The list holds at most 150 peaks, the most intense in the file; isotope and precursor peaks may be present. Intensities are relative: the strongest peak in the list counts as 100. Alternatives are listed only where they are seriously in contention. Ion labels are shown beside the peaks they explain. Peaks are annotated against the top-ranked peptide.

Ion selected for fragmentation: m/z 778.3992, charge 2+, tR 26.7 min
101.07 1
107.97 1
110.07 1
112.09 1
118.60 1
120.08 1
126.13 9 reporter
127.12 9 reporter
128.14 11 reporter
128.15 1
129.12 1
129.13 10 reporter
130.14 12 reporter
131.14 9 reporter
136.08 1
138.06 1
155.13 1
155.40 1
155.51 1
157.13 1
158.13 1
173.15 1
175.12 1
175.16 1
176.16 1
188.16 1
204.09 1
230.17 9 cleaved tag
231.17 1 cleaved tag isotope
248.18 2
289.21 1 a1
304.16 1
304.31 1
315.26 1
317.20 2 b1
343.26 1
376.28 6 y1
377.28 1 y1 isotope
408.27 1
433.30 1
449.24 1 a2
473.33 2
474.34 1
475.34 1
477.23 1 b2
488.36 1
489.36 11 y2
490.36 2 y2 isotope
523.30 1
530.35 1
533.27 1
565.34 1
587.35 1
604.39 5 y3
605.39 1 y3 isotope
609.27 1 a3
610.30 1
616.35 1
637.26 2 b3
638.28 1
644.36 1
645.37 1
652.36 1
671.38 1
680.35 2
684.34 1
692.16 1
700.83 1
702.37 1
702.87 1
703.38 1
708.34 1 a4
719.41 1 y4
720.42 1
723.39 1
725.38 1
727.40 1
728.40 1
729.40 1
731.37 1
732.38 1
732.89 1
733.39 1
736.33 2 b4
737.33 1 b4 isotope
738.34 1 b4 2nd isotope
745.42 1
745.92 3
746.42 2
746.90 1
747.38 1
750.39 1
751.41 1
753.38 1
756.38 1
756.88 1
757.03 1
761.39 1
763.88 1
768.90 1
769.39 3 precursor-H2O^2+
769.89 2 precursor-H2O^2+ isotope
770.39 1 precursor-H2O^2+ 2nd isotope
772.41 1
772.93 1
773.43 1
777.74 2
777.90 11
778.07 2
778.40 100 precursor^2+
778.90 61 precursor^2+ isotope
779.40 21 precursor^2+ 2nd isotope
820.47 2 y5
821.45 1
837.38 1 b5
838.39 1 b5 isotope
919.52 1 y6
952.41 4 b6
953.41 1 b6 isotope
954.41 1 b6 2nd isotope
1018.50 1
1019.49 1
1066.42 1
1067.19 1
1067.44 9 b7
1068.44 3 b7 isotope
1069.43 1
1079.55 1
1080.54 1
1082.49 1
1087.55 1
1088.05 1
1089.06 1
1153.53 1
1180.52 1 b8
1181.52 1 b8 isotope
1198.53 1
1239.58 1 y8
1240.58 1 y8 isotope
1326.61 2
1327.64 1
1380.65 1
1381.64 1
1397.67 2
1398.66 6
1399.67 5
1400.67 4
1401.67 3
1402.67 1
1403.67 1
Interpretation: [+229.1629]-SC[+57.0215]C[+57.0215]VTDDIK[+229.1629] (0.99)
Modifications: a TMT 6/10/11-plex tag on the N-terminus, carbamidomethylation on C2, carbamidomethylation on C3 and a TMT 6/10/11-plex tag on K9
Chemical formula: C58[13C]8H112N14[15N]2O22S2
Mass error: +3.3 ppm
Backbone bonds with an ion: 8 of 8
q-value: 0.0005
Species: Rattus norvegicus
Termini: one end was not made by the enzyme

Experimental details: The origin of the sample is Rattus norvegicus. Sample conditions: material: adenohypophysis; multiplexed conditions: negative control and GnRH (gonadorelin) treated. The enzyme used for digestion was trypsin. The instrument was Q Exactive HF, and the fragmentation method was HCD.